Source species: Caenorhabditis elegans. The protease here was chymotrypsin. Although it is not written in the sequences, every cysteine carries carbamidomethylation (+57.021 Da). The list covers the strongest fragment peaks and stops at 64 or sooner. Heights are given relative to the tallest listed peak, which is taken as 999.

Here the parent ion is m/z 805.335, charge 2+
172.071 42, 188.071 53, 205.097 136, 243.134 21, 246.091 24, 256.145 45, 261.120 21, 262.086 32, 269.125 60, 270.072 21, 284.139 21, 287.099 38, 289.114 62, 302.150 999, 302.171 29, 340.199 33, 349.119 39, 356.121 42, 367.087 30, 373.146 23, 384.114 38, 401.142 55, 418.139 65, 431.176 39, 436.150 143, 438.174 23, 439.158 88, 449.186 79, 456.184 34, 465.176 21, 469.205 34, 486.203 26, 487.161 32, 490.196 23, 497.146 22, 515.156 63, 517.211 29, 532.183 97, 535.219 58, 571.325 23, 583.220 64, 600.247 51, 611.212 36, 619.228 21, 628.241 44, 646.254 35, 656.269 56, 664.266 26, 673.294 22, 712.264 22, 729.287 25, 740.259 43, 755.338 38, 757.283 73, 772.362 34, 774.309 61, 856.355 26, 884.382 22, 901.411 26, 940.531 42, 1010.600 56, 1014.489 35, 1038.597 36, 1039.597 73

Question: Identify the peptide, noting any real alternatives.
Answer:
1) NGDNMLEVSSNM(ox)PW (almost certain, 99%)

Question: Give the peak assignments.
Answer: 172.07 is b2 | 205.10 is y1 | 243.13 is LE internal | 246.09 is NM internal | 262.09 is NM(ox) internal | 270.07 is b3-NH3 | 284.14 is y2-H2O | 287.10 is b3 | 289.11 is SSN internal | 302.15 is y2 | 349.12 is SNM(ox) internal | 373.15 is a4 | 384.11 is b4-NH3 | 401.14 is b4 | 418.14 is GDNM internal | 431.18 is y3-H2O | 436.15 is SSNM(ox) internal | 449.19 is y3 | 515.16 is b5-NH3 | 532.18 is b5 | 628.24 is b6-NH3 | 673.29 is y6-CH4SO | 757.28 is b7-NH3 | 772.36 is y7-CH4SO | 774.31 is b7 | 856.36 is b8-NH3 | 901.41 is y8-CH4SO | 1014.49 is y9-CH4SO

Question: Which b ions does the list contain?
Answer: b2, b3, b4, b5 and b7.

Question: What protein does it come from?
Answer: Elongation factor 1-alpha (eef-1A.1, P53013), residues 197 to 210.

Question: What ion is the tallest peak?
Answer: The annotation at m/z 302.150 is y2, which stands for the last 2 residues (PW), charge 1+.

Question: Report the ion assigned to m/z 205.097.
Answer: The ion observed at m/z 205.097 is y1. It represents the last residue (W), charge 1+.